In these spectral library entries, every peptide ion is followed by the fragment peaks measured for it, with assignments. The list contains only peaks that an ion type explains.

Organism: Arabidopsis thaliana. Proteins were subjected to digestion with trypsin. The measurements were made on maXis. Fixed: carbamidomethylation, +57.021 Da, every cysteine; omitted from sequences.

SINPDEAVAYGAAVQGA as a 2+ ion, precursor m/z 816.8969
257.12[944][y(3)-18] 275.13[851][y(3)] 299.17[416][internal AVQ] 315.17[469][b(3)] 357.18[273][y(4)-17] 370.21[215][internal AAVQ] 374.20[337][y(4)] 413.17[707][internal PDEA] 445.24[307][y(5)] 456.17[226][internal NPDE]
556.27[206][y(7)-17] 573.30[851][y(7)] 583.27[304][internal PDEAVA] 638.28[226][b(6)-18] 656.29[328][b(6)] 709.31[818][b(7)-18] 727.32[380][b(7)] 736.36[447][y(8)] 807.40[1000][y(9)] 826.39[858][b(8)]
879.41[387][b(9)-18] 897.43[718][b(9)] 1117.51[286][b(11)] 1259.58[319][b(13)]
Reliability: 0.99

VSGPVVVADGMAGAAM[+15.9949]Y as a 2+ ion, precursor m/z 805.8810
329.12[728][y(2)] 341.18[658][b(4)] 400.15[290][y(3)] 412.25[490][a(5)] 440.25[563][b(5)] 511.32[555][a(6)] 521.31[445][b(6)-18] 528.22[415][y(5)] 539.32[1000][b(6)] 599.24[464][y(6)]
638.39[321][b(7)] 863.47[372][b(10)-18] 973.38[397][y(10)]
Reliability: 0.99

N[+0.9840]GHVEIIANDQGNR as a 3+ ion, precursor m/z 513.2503
230.08[33][internal ND] 272.14[43][y(2)-17] 282.12[72][a(3)] 289.16[57][y(2)] 294.16[29][internal GHV] 301.11[74][internal AND] 310.11[218][b(3)] 329.16[33][y(3)-17] 346.18[391][y(3)] 381.19[78][a(4)]
409.18[215][b(4)] 423.20[32][internal GHVE] 456.23[34][y(4)-18] 457.22[245][y(4)-17] 474.24[577][y(4)] 479.26[32][internal HVEI] 510.23[96][a(5)] 520.21[103][b(5)-18] 538.23[859][b(5)] 571.26[21][y(5)-18]
572.24[38][y(5)-17] 589.27[346][y(5)] 623.32[137][a(6)] 633.29[77][b(6)-18] 651.31[1000][b(6)] 686.28[157][y(6)-17] 703.31[455][y(6)] 736.40[47][a(7)] 756.34[32][y(7)-18] 757.32[263][y(7)-17]
764.39[259][b(7)] 774.35[344][y(7)] 835.43[94][b(8)] 870.40[36][y(8)-17]
Reliability: 0.98